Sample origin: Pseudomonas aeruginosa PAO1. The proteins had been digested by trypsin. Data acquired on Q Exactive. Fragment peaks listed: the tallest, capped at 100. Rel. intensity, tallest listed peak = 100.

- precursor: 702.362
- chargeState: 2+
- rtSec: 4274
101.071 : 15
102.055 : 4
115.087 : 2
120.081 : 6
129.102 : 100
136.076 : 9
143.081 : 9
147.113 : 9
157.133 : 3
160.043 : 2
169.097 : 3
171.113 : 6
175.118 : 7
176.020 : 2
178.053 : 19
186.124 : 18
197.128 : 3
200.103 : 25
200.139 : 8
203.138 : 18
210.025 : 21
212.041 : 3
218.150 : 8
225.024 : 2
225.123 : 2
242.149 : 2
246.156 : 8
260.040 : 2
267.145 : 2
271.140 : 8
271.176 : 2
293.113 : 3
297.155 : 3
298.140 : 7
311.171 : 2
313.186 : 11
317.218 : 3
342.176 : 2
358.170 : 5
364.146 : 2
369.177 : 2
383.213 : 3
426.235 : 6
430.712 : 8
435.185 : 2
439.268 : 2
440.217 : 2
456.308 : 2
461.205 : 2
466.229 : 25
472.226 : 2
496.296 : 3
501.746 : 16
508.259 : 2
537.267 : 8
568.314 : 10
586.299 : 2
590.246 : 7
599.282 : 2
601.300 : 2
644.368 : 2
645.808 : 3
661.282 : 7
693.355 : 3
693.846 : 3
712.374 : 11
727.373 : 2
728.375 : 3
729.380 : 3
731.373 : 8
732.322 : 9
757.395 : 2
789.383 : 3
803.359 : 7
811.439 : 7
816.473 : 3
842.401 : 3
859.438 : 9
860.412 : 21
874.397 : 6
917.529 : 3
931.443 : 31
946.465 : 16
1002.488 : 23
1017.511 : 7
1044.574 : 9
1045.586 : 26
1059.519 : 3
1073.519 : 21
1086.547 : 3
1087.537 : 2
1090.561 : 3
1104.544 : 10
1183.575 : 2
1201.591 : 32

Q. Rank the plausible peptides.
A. AAKPAEYEAAAQIA
How sure: secure

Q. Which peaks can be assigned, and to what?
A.
101.071 imm(Q)
102.055 imm(E)
115.087 a2
136.076 imm(Y)
143.081 b2
203.138 y2
271.140 internal-AAQ
271.176 b3
298.140 internal-PAE
313.186 y3-H2O
342.176 internal-AAAQ
426.235 internal-KPAE
430.712 b8++
435.185 internal-YEAA
439.268 b5
461.205 internal-PAEY
466.229 b9++
501.746 b10++
537.267 b11++
568.314 b6
590.246 internal-PAEYE
601.300 b12++
661.282 internal-PAEYEA
693.355 precursor-H2O++
693.846 precursor-NH3++
731.373 b7
842.401 b8-H2O
860.412 b8
931.443 b9
1002.488 b10
1073.519 b11
1183.575 b12-H2O
1201.591 b12

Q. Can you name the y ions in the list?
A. y2.

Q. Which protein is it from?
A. cytochrome-c oxidase (ccoN2, Q9I3G0), residues 462 to 475 (shared; other genes: 1).

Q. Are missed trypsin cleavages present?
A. None.